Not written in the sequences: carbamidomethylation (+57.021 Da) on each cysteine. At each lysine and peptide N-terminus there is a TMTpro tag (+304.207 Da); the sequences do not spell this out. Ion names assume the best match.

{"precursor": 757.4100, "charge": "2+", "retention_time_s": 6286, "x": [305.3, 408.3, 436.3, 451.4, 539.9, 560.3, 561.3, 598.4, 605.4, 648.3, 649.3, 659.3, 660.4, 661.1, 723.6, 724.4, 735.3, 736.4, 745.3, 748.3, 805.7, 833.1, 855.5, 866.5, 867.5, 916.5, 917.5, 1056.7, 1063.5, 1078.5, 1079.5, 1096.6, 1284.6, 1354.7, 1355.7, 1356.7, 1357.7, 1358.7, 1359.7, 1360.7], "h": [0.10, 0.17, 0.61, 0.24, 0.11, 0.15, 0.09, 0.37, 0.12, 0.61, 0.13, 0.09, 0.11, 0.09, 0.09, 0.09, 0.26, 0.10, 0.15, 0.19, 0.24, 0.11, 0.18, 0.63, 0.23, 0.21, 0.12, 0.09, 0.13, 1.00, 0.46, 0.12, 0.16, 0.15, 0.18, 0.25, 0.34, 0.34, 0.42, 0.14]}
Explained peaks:
451.4 y(1)
598.4 y(2)
735.3 y(3)
866.5 y(4)
1078.5 y(6)
539.9 y(6)^2
436.3 b(1)
648.3 b(3)
916.5 b(5)
1063.5 b(6)
408.3 a(1)
748.3 prec-H2O^2
649.3 b(3) 13C
736.4 y(3) 13C
867.5 y(4) 13C
917.5 b(5) 13C
1079.5 y(6) 13C
Candidate peptides:
1) MPDMHFK [98%]
Elemental formula: C56[13C]14H110N12[15N]4O16S2; Calculated monoisotopic mass: 1512.8078 Da; Mass error: -1.6 ppm; Intensity explained: 59%; Cleavages seen: 5 of 6; Species: Homo sapiens; Observed mass: 1512.805 Da

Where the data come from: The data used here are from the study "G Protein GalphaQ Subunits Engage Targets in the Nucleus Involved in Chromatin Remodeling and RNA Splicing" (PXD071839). Sample origin: Homo sapiens. The sample: strain: HEK293A; material: cells; extract: streptavidin pulldown of biotinylated proteins; multiplexed conditions: Galphaq(Q209L)-TurboID, Galphaq(wild type)-TurboID, TurboID-CaaX control. Proteins were cut into peptides with trypsin. Mass spectrometer Orbitrap Fusion, fragmentation CID. Fragments were measured at unit resolution, so match them within 0.5 m/z.